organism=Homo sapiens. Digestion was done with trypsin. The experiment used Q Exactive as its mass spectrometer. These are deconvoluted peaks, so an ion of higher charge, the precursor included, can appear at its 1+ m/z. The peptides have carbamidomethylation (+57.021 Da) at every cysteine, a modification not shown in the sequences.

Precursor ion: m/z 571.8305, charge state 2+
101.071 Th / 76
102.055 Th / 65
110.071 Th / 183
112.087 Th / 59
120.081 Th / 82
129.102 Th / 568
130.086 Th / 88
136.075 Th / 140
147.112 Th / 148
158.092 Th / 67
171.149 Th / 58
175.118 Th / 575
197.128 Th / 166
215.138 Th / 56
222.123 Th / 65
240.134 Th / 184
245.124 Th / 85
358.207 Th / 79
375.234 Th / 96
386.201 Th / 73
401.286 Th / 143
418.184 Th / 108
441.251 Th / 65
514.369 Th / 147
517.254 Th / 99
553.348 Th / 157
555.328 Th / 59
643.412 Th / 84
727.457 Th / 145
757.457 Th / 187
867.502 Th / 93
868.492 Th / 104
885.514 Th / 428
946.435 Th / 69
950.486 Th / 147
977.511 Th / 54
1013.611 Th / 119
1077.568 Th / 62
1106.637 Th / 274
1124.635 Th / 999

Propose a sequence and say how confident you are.
1. EKQNEIILR | almost certain, 99%

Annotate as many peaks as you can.
* 101.071 = Q immonium
* 102.055 = a1
* 112.087 = R-NH3 immonium
* 158.092 = y1-NH3
* 175.118 = y1
* 240.134 = b2-H2O
* 358.207 = a3
* 386.201 = b3
* 401.286 = y3
* 514.369 = y4
* 643.412 = y5
* 757.457 = y6
* 867.502 = y7-H2O
* 868.492 = y7-NH3
* 885.514 = y7
* 1013.611 = y8

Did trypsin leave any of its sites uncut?
Missed after K2; count 1.

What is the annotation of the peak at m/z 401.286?
The peak at m/z 401.286 belongs to y3, i.e. the last 3 residues (ILR), charge 1+.

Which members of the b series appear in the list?
b3.

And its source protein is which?
Schlafen family member 5 (SLFN5, Q08AF3), residues 37 to 45.